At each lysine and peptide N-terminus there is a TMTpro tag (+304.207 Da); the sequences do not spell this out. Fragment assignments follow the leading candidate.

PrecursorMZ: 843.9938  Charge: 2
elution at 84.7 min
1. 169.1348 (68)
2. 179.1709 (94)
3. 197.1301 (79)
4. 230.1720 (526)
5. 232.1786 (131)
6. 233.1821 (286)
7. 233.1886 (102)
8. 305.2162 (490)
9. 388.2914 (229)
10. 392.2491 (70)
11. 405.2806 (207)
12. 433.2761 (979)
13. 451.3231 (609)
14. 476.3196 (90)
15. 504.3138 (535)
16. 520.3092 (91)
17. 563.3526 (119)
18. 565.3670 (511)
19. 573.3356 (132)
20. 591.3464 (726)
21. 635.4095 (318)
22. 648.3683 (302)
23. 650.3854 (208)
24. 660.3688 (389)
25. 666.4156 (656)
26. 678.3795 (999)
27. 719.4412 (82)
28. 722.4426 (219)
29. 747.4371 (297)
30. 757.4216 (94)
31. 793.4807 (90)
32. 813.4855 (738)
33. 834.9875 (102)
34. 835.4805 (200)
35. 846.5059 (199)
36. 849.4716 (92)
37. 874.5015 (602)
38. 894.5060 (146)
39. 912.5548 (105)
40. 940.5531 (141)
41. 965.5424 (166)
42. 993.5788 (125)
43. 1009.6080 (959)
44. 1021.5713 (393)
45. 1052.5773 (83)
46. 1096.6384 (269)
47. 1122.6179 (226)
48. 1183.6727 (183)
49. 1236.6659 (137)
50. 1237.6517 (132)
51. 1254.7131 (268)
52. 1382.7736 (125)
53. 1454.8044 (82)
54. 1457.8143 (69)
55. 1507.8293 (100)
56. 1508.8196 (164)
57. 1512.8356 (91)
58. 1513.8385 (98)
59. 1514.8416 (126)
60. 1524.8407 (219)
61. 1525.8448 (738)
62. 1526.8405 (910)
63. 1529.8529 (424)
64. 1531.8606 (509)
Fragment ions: 678.3795 (b4), 433.2761 (b1), 1009.6080 (y6), 813.4855 (y4), 591.3464 (b3), 666.4156 (y3), 451.3231 (y1), 874.5015 (b6), 504.3138 (b2), 565.3670 (y2), 305.2162 (cleaved tag), 1021.5713 (b7), 660.3688 (b4-18), 1096.6384 (y7), 1254.7131 (y9), 1122.6179 (b8), 650.3854 (a4), 405.2806 (a1), 835.4805 (precursor-17^2), 846.5059 (a6), 1183.6727 (y8), 1236.6659 (b9), 573.3356 (b3-18), 993.5788 (a7), 563.3526 (a3), 912.5548 (y5), 834.9875 (precursor-18^2), 757.4216 (b5-18), 476.3196 (a2), 197.1301 (int. PV), 169.1348 (int. PV-28)
Suggested sequence: QASSPVFTNK (99%)
PTMs: only the fixed ones | Chemical formula: C63[13C]14H125N15[15N]4O22 | Theoretical neutral mass: 1685.9598 Da | Mass error: +7.9 ppm | Intensity explained: 61% | Cleavages seen: 9 of 9 | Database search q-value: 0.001
Likely co-fragmented peptide: SQQVFASPSK, charge 2, m/z 843.99; its peaks: 520.3092 (b2), 635.4095 (y3), 648.3683 (b3), 722.4426 (y4), 747.4371 (b4), 793.4807 (y5), 894.5060 (b5), 940.5531 (y6), 965.5424 (b6), 1052.5773 (b7)

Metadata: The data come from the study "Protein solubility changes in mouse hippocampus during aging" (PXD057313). The sample was prepared from Mus musculus. Experimental condition: run type: fraction series; material: hippocampus; fraction: 6. enzyme=trypsin. The peptide ions were fragmented by HCD; the mass spectrometer was Orbitrap Exploris 480.